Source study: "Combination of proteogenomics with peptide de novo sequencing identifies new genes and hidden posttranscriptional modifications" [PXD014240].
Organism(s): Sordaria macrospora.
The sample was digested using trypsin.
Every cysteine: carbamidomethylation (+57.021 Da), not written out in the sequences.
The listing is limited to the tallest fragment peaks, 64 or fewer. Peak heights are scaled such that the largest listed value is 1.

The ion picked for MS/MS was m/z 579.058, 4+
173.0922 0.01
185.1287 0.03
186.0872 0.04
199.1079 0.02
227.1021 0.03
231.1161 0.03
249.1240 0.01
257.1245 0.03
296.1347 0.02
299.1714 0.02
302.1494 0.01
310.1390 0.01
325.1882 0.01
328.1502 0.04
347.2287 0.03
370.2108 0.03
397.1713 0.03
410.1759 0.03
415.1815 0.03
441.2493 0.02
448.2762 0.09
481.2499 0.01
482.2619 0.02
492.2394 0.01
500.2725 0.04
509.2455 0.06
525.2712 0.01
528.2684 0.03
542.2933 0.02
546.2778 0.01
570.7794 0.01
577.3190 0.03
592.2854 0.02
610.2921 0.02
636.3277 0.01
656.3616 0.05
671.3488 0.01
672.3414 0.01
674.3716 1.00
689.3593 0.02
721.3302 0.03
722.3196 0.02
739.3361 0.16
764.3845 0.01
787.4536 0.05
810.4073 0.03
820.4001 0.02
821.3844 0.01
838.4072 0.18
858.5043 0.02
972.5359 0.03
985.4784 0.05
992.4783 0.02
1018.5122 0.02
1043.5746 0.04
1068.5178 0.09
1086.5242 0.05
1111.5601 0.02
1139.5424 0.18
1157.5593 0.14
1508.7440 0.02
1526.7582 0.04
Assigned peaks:
m/z 347.2287: y3 +SLK
m/z 448.2762: y4 +T
m/z 577.3190: y5 +E
m/z 674.3716: y6 +P
m/z 787.4536: y7 +I
m/z 972.5359: y9 +NA
m/z 1043.5746: y10 +A
m/z 296.1347: b3 +TGH
m/z 410.1759: b4 +N
m/z 509.2455: b5 +V
m/z 610.2921: b6 +T
m/z 739.3361: b7 +E
m/z 838.4072: b8 +V
m/z 985.4784: b9 +F
m/z 1086.5242: b10 +T
m/z 1157.5593: b11 +A
m/z 671.3488: b13++ +IA
m/z 1526.7582: b15 +NA
m/z 656.3616: y6-H2O
m/z 592.2854: b6-H2O
m/z 721.3302: b7-H2O
m/z 820.4001: b8-H2O
m/z 821.3844: b8-NH3
m/z 1068.5178: b10-H2O
m/z 1139.5424: b11-H2O
m/z 1508.7440: b15-H2O
m/z 1018.5122: b20-H2O++
m/z 481.2499: a5
m/z 810.4073: a8
m/z 173.0922: internal-TA
m/z 185.1287: internal-AI
m/z 186.0872: internal-AN
m/z 199.1079: internal-PE-CO
m/z 227.1021: internal-PE
m/z 249.1240: internal-FT
m/z 257.1245: internal-ANA
m/z 299.1714: internal-IAN
m/z 310.1390: internal-PET-H2O
m/z 328.1502: internal-PET
m/z 370.2108: internal-AIAN
m/z 415.1815: internal-PETS
m/z 528.2684: internal-PETSL
Interpretation: TGHNVTEVFTAIANAIPETSLK [99%]
Modified residues: none; Elemental formula: C102H165N27O34; Theoretical neutral mass: 2312.2012 Da; Intensity explained: 89%; Protein match: Vacuolar protein sorting-associated protein 21 (SMACR_02172, A0A8S8ZRD8); Protein positions: 179-200; Neutral mass: 2312.203 Da